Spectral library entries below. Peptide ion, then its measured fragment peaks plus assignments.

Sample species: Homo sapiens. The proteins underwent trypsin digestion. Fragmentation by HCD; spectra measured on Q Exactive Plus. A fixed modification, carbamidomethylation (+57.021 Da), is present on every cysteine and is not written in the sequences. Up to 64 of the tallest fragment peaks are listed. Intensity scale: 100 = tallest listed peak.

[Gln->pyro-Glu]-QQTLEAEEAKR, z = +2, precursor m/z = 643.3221
Peak: 175.118 / 32 y1
Peak: 187.143 / 17
Peak: 240.097 / 16 b2
Peak: 323.133 / 20 b3-H2O
Peak: 341.144 / 66 b3
Peak: 408.221 / 14
Peak: 454.227 / 16 b4
Peak: 515.256 / 28
Peak: 616.305 / 100
Peak: 632.334 / 22 y5
Peak: 703.372 / 78 y6
Peak: 832.413 / 85 y7
P(correct): 0.99